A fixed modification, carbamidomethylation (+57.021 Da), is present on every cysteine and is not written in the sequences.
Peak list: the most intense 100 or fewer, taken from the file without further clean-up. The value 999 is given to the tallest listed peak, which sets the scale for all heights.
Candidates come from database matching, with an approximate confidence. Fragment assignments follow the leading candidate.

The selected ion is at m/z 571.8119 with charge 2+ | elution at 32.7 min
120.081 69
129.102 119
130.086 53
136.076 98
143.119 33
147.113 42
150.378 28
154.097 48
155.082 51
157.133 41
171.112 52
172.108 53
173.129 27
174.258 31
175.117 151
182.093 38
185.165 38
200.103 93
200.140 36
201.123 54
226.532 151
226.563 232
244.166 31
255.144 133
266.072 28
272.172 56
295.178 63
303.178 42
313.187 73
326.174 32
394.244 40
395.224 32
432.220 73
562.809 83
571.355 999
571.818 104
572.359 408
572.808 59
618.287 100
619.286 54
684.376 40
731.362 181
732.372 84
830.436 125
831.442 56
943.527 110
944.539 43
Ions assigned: 175.117 = y1 | 303.178 = y2 | 432.220 = y3 | 618.287 = y5 | 731.362 = y6 | 830.436 = y7 | 943.527 = y8 | 200.103 = b2 | 313.187 = b3 | 182.093 = b2-H2O | 295.178 = b3-H2O | 394.244 = b4-H2O | 395.224 = b4-NH3 | 172.108 = a2 | 562.809 = p-H2O++ | 619.286 = y5 13C | 732.372 = y6 13C | 831.442 = y7 13C
Interpretation: QALVLADEQR
Estimated probability: 99%
Mods: none | Elemental formula: C48H83N15O17 | Calculated mass: 1141.6091 Da | Matched intensity: 32% | Cleavages seen: 7 of 9 | Measured neutral mass: 1141.609 Da | Residues the ladder does not order: Q1-A2, A6-D7

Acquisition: Sample conditions: material: tomb wall material. enzyme=trypsin. MS/MS on Orbitrap Exploris 480, fragmentation by HCD.